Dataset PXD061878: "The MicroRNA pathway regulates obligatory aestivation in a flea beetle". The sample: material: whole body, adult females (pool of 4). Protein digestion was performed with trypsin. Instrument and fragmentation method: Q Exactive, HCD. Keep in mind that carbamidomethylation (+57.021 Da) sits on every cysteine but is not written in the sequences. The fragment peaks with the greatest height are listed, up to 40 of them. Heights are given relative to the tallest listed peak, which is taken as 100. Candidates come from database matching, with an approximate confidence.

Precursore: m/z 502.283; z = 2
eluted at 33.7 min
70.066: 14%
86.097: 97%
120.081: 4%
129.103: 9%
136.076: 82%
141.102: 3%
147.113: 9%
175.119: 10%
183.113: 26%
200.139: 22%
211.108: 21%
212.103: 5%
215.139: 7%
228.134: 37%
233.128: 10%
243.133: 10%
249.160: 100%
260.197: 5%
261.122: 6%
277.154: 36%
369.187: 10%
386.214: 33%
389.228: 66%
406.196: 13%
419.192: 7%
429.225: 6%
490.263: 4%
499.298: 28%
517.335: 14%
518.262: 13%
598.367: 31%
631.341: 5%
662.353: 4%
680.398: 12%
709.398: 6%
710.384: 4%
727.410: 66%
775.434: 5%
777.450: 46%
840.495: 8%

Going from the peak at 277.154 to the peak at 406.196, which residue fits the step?
A difference of 129.042 is observed; it matches glutamate (E), residue mass 129.043.

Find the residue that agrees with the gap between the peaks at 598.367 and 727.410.
The peaks are 129.043 apart, matching glutamate (E) with residue mass 129.043.

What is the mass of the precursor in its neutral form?
Mass (neutral) 1002.551 Da, computed as (m/z − 1.00728) × 2.

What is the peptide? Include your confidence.
YLEVLPNR
Assignment confidence: 99%

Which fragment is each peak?
mz,ion
249.160,a2
86.097,imm L/I
136.076,imm Y
727.410,y6
277.154,b2
386.214,y3
598.367,y5
499.298,y4
70.066,imm P
406.196,b3
175.119,y1
369.187,y3-NH3
243.133,internal-LE
840.495,y7
215.139,internal-LE-CO
709.398,y6-H2O
212.103,internal-PN
710.384,y6-NH3

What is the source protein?
Uncharacterized protein (PSYICH_LOCUS7844, A0A9P0GCK3), residues 31 to 38.

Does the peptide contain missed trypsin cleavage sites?
There are none.

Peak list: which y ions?
y1, y3, y4, y5, y6 and y7.